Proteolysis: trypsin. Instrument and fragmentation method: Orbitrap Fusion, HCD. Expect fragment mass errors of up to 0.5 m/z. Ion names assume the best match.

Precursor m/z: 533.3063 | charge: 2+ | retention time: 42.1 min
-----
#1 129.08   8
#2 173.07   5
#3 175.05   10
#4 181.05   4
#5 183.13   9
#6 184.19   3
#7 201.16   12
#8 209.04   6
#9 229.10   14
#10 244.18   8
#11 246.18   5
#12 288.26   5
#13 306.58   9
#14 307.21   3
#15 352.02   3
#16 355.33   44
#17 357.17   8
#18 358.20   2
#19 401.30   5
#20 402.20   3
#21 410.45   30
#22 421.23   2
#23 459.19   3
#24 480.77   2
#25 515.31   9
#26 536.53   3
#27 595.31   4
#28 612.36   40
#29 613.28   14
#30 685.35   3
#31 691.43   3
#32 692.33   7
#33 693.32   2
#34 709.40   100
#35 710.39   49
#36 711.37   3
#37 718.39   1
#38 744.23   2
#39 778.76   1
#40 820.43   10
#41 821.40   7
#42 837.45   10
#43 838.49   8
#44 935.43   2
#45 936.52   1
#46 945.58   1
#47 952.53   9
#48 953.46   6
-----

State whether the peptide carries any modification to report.
Negative.

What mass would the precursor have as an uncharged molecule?
Neutral mass: 1064.598 Da; formula: (m/z − 1.00728) × 2.

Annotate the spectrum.
y(1) +R: 175.05
y(2) +L: 288.26
y(3) +L: 401.30
y(4) +N: 515.31
y(5) +P: 612.36
y(5)^2+: 306.58
y(6) +P: 709.40
y(6)^2+: 355.33
y(7) +Q: 837.45
y(8) +D: 952.53
b(2) +LD: 229.10
b(3) +Q: 357.17
y(5)-NH3: 595.31
y(6)-H2O: 691.43
y(6)-NH3: 692.33
y(7)-NH3: 820.43
y(8)-NH3: 935.43
a(2): 201.16
b(3) M+1: 358.20
y(5) M+1: 613.28
y(6)-NH3 M+1: 693.32
y(6) M+1: 710.39
y(8)-NH3 M+1: 936.52
y(8) M+1: 953.46

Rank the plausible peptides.
LDQPPNLLR - near certain, 99%

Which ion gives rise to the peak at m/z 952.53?
The peak at m/z 952.53 is assigned to y(8), which represents the last 8 residues (DQPPNLLR), charge 1+.

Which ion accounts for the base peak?
You are looking at y(6) at m/z 709.40, which corresponds to the last 6 residues (PPNLLR), charge 1+.